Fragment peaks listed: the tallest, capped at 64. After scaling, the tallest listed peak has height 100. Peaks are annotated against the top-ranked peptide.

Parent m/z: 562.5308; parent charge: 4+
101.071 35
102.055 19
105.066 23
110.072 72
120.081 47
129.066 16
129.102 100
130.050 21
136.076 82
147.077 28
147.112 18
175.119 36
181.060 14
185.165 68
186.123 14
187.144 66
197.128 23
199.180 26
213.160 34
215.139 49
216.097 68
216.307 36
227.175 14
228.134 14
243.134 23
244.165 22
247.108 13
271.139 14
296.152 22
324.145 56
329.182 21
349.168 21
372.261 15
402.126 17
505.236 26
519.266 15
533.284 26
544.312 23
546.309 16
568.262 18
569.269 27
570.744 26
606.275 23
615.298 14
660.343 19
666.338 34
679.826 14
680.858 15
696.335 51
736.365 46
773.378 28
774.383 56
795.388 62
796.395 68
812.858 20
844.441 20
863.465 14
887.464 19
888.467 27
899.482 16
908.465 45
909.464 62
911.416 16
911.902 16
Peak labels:
175.12	y1 +R
505.24	y5
570.74	y10++
606.28	y11++ +A
911.42	y16++
216.10	y4-NH3++
102.06	imm. E
110.07	imm. H
136.08	imm. Y
Likeliest peptide: KAIIGLYNYAHEMTHGASDR, probability 90%
PTMs: none; Chemical formula: C98H151N29O30S; Theoretical neutral mass: 2246.0902 Da; Mass error: +1.7 ppm; Bonds covered: 5 of 19; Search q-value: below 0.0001; Observed mass: 2246.094 Da

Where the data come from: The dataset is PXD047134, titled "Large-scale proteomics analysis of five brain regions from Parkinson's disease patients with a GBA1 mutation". The sample analysed here came from Homo sapiens. The peptides result from digestion with trypsin. These are HCD spectra acquired on Q Exactive HF.